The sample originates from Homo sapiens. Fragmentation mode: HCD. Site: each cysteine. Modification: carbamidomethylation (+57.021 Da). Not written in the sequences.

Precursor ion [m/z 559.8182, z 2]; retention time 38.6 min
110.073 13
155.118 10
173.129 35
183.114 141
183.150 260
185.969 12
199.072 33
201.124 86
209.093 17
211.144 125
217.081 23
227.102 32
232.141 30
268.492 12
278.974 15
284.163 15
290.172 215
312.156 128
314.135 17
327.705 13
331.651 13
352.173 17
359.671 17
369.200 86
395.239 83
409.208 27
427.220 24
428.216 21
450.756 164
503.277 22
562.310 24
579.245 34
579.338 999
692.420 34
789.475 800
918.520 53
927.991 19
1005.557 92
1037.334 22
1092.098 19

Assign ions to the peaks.
- 110.073: H immonium
- 173.129: a2
- 183.114: b2-H2O
- 183.150: int PI-CO
- 199.072: int SE-H2O
- 201.124: b2
- 209.093: int EP-H2O
- 211.144: int PI
- 217.081: int SE
- 227.102: int EP
- 232.141: y2
- 290.172: y5^2
- 312.156: b3-H2O
- 314.135: int SEP
- 352.173: y3-NH3
- 369.200: y3
- 395.239: y7^2
- 409.208: b4-H2O
- 427.220: b4
- 450.756: y8-H2O^2
- 503.277: y9^2
- 562.310: y5-NH3
- 579.338: y5
- 692.420: y6
- 789.475: y7
- 918.520: y8
- 1005.557: y9

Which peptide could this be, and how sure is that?
1) LSEPIPIHGR | confident

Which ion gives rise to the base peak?
Identity of m/z 579.338: y5 - the last 5 residues (PIHGR), charge 1+.

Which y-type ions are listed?
y2, y3, y5, y6, y7, y8 and y9.

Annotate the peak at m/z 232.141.
m/z 232.141 corresponds to y2, i.e. the last 2 residues (GR), charge 1+.

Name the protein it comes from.
Terminal nucleotidyltransferase 5B (TENT5B, Q96A09), residues 64 to 73.